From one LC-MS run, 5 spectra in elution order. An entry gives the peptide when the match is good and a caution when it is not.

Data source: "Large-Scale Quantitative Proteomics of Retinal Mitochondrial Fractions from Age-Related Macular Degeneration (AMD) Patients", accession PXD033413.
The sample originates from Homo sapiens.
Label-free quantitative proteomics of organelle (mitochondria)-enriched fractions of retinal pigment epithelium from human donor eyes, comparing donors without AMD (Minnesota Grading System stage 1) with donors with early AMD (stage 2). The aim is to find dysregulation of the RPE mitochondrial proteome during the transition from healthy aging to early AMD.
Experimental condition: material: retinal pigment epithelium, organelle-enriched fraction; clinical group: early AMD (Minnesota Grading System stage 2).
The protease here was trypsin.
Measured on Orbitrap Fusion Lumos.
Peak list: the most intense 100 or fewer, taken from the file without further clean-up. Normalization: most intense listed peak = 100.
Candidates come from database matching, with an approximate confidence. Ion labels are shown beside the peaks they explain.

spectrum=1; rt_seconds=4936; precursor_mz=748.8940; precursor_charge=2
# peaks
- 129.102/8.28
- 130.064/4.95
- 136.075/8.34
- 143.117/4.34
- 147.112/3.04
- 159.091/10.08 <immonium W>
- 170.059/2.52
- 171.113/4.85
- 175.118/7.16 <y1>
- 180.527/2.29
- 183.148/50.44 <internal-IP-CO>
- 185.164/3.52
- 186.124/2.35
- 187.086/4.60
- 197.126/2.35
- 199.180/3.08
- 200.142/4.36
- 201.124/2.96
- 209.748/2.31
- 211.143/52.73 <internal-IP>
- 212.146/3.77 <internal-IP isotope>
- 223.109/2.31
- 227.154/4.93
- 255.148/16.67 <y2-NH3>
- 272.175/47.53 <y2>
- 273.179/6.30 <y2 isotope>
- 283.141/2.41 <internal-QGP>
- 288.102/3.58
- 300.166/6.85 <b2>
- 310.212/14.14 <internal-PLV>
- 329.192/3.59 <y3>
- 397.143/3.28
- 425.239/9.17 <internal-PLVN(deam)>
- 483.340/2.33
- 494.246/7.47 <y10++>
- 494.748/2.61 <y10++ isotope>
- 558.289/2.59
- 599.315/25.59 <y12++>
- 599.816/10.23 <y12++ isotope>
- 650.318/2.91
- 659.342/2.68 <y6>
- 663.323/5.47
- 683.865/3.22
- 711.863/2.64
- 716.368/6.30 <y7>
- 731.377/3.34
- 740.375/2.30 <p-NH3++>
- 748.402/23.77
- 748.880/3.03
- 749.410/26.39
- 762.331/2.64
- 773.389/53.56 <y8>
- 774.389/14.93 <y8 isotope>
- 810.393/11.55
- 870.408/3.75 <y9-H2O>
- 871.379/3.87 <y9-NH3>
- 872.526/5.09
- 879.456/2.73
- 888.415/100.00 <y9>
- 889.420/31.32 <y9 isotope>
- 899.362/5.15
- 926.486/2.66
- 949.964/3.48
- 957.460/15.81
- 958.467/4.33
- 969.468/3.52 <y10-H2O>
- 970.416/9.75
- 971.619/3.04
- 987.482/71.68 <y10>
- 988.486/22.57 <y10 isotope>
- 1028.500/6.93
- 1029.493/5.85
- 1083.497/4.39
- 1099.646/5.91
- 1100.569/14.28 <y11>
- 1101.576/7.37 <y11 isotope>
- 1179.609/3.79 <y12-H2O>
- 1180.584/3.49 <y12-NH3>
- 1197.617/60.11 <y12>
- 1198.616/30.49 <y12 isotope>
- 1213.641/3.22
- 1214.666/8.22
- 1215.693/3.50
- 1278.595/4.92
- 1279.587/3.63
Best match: WIPLVN(deam)GGTTQGPR, probability 0.99
Calculated monoisotopic mass: 1495.7783 Da
Measured neutral mass: 1495.773 Da

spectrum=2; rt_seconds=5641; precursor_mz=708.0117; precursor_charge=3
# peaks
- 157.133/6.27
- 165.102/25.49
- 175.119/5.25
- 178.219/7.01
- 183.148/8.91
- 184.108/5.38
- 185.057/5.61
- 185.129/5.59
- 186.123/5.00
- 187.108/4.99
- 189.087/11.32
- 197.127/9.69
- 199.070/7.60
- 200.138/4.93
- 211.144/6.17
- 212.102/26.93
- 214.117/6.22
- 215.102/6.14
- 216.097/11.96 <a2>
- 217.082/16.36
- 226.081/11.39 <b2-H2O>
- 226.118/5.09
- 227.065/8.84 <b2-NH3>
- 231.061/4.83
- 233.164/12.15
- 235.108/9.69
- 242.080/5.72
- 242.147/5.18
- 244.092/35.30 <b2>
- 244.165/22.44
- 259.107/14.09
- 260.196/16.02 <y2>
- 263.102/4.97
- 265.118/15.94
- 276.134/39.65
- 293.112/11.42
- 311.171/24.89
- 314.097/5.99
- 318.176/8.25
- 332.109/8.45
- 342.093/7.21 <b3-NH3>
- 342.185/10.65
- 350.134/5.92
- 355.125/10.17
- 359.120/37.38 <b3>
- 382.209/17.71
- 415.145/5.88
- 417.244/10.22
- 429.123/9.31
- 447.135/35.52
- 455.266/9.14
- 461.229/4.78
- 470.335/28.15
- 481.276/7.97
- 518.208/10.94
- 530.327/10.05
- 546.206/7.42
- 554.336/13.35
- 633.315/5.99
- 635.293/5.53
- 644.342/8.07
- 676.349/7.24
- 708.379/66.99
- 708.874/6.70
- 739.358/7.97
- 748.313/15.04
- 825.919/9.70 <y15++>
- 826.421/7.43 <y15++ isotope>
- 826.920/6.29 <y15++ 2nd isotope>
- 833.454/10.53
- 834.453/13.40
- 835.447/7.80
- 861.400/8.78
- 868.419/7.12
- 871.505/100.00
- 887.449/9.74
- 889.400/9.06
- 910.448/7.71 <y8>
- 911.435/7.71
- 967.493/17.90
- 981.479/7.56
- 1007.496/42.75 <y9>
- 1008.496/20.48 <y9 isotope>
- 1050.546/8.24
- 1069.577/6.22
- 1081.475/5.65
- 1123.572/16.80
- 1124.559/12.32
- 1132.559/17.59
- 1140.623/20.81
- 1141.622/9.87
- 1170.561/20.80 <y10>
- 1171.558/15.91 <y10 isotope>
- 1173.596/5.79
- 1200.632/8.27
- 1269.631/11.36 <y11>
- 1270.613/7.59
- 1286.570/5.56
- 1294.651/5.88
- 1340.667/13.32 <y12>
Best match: NEDIPNVAVYPHN(-nh3)GMIDLK, probability 0.65 / anything else, probability 0.35
Measured neutral mass: 2121.013 Da

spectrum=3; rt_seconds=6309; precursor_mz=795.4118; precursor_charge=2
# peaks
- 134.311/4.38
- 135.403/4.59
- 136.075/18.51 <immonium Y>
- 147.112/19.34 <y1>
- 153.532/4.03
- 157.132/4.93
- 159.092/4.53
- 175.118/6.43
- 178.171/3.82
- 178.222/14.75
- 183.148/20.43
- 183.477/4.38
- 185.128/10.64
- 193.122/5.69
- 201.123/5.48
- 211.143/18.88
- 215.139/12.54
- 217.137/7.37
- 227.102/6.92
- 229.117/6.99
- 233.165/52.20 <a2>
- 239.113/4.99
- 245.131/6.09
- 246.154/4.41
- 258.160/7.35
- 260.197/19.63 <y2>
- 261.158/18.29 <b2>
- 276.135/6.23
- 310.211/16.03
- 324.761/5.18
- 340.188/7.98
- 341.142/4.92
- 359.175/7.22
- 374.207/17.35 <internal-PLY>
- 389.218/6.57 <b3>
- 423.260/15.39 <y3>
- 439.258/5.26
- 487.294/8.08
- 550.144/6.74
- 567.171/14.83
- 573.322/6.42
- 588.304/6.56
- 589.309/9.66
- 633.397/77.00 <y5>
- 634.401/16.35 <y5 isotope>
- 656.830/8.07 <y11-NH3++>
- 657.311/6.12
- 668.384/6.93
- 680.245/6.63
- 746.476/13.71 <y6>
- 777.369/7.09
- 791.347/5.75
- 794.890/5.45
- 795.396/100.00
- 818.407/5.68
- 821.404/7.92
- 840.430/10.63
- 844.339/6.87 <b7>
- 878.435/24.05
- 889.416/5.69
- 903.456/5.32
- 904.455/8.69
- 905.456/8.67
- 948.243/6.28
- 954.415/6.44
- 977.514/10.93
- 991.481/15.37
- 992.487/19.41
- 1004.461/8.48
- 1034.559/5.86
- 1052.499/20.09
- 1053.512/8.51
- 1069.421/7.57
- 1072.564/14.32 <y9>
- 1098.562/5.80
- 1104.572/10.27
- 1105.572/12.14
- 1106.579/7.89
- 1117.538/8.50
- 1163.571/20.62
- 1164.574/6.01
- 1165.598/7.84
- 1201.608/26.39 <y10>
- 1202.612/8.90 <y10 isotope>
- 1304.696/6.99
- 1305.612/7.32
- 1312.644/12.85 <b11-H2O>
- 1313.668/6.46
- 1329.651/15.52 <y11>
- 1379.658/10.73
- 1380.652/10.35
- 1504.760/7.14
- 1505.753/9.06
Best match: LFQED(-h2o)NDIPLYLK, probability 0.45 / LFQEDND(-h2o)IPLYLK, probability 0.45
Positional isomers that this scan does not fully resolve.
Measured neutral mass: 1588.809 Da

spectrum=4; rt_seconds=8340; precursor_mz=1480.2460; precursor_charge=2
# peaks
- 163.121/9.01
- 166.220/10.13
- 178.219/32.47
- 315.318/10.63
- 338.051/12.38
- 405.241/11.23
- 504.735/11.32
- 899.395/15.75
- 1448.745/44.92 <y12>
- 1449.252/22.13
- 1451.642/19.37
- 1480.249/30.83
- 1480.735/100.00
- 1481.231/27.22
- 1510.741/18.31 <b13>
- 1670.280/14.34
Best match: MSSFVRQIDFALDWVEVEAGRAIYR via the M+1 peak, probability 0.60 / anything else, probability 0.40
Measured neutral mass: 2958.477 Da (M+1 peak)

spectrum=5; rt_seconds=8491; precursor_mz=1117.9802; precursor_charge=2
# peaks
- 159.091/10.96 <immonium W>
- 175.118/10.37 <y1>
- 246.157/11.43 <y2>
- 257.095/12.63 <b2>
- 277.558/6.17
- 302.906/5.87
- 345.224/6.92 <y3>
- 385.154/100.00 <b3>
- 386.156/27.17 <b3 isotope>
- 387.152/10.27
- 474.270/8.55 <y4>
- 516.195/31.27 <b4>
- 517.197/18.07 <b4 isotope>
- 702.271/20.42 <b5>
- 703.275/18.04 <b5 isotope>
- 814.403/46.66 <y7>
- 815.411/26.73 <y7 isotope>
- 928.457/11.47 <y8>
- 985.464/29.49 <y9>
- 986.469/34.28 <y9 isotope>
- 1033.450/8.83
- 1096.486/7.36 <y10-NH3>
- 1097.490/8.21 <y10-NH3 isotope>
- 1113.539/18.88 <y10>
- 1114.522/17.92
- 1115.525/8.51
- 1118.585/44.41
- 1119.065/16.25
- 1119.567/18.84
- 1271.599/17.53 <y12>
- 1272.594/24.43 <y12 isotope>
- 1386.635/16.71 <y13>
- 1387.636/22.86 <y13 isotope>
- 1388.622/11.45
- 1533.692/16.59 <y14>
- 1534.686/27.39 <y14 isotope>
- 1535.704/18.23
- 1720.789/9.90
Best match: C(pyrocam)IQMWFDSAQGNPNEEVAR, probability 0.75 / anything else, probability 0.25
Measured neutral mass: 2233.946 Da